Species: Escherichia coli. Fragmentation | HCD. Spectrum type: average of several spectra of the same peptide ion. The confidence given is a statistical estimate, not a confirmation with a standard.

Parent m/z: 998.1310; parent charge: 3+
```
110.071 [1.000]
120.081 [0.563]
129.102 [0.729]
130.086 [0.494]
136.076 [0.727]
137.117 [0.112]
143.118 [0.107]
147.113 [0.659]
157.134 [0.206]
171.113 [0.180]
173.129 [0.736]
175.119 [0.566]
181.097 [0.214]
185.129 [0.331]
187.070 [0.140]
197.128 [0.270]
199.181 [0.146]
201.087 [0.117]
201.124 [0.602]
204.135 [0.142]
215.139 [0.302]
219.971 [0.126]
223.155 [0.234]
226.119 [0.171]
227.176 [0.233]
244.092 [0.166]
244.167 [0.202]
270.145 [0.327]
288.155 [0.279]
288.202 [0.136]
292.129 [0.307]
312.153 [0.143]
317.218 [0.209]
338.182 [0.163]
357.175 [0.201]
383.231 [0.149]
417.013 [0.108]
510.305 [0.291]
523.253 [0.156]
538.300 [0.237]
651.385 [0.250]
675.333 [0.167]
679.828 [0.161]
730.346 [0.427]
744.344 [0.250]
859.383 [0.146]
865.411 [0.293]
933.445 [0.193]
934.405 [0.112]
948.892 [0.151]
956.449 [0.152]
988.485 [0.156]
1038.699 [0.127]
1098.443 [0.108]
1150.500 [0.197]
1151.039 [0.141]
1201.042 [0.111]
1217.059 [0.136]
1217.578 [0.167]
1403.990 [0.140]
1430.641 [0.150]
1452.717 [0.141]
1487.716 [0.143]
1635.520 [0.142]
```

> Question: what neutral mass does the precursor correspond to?
2991.371 Da, i.e. (m/z − 1.00728) × 3.

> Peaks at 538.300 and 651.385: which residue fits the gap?
The gap amounts to 113.085; the matching residue is leucine or isoleucine (L/I) at residue mass 113.084.

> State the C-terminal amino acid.
That is lysine (K).

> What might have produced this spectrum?
SLSLHLLNEAQNELELSEGSDDNEGIK with a potassium ion in place of a proton (+37.956 Da); the site is not settled
Assignment confidence: firm

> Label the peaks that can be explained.
y1 (147.113), y3 (317.218), y6 (675.333), y9 (934.405), y11 (1150.500), b2 (201.124), b3 (288.155), b5 (538.300), b6 (651.385), b9 2+ (523.253), b12 2+ (679.828), b13 2+ (744.344), b15 2+ (865.411), b22 2+ (1217.059), y1-H2O (129.102), y1-NH3 (130.086), y8-H2O (859.383), b3-H2O (270.145), b4-H2O (383.231), a2 (173.129), a5 (510.305), int GI-CO (143.118), int GI (171.113), int EG (187.070), int LL-CO (199.181), int LL (227.176), int NE (244.092), int SLH (338.182), int NEL (357.175), imm(H) (110.071), b22 2+ isotope (1217.578)

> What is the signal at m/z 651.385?
m/z: 651.385 | Ion: b6 | Description: the first 6 residues (SLSLHL), charge 1+

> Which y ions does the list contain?
y1, y3, y6, y9 and y11.